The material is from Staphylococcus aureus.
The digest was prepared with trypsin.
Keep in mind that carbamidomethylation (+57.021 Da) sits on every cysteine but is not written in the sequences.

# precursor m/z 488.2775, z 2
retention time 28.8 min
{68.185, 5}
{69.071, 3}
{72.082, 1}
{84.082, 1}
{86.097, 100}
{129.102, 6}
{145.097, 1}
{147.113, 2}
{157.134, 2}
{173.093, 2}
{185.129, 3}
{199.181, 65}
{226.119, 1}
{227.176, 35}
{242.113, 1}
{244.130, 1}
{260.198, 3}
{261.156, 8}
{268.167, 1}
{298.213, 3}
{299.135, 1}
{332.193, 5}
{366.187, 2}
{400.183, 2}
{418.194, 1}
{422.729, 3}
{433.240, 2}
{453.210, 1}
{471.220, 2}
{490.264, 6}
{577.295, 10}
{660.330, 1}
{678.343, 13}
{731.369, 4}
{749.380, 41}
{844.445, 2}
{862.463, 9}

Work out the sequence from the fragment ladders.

The precursor is at m/z 488.2775, its charge is 2+, and its neutral mass is 974.540 Da.

y-ion ladder, read starting at the C-terminus, from H2O plus a proton (19.018):
y1 147.113: +128.095 = K
y2 261.156: +114.043 = N
y3 332.193: +71.037 = A
y4 433.240: +101.047 = T
y5 490.264: +57.024 = G
y6 577.295: +87.031 = S
y7 678.343: +101.048 = T
y8 749.380: +71.037 = A
y9 862.463: +113.083 = L/I
Step from the final y ion to the whole peptide (MH+): 113.08 = L/I

Take a proton (1.007) as the start and read the b series from the N-terminus:
b2 227.176: +226.169 = tentatively L/I + L/I
b3 298.213: +71.037 = A

The peptide matched here is ILATSGTANK; its mass is calculated as 974.540 Da. The ladders do not distinguish L from I.

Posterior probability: 99%
Marked peaks: 86.097 immonium L/I, 199.181 a2, 749.380 y8, 227.176 b2, 678.343 y7, 577.295 y6, 862.463 y9, 261.156 y2, 129.102 y1-H2O, 490.264 y5, 332.193 y3, 731.369 y8-H2O, 422.729 y9-H2O++, 185.129 int. LA, 298.213 b3, 157.134 int. LA-CO, 366.187 y8-H2O++, 147.113 y1, 433.240 y4, 173.093 int. AT, 660.330 y7-H2O, 84.082 immonium K-NH3, 145.097 int. AT-CO, 244.130 y2-NH3